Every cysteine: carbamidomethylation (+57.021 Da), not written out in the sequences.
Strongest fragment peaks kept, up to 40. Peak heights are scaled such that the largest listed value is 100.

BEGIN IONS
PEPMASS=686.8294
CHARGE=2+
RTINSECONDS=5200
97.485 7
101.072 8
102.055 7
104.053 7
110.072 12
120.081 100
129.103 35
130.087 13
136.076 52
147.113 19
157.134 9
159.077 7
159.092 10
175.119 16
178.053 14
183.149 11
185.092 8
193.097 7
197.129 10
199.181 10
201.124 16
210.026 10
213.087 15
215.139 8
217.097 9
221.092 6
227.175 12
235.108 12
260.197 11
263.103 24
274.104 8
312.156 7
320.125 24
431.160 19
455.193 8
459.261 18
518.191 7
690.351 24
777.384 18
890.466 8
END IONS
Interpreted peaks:
* 104.05 = Imm-M
* 120.08 = Imm-F
* 129.10 = y(1)-18
* 130.09 = y(1)-17
* 136.08 = Imm-Y
* 147.11 = y(1)
* 185.09 = SP internal
* 193.10 = GY-28 internal
* 201.12 = LS internal
* 221.09 = GY internal
* 235.11 = a(2)
* 260.20 = y(2)
* 263.10 = b(2)
* 320.13 = b(3)
* 431.16 = PSMD internal
* 690.35 = y(6)
* 777.38 = y(7)
* 890.47 = y(8)
Putative peptide: FDGYLSPSMDLK
Posterior probability: 99%
Calculated monoisotopic mass: 1371.6381 Da; Precursor mass error: +4.5 ppm; Explained intensity: 65%; Bond coverage: 7 of 11; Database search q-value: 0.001

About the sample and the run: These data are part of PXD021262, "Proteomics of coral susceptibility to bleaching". The proteins underwent trypsin digestion. Mass spectrometer Q Exactive, fragmentation HCD.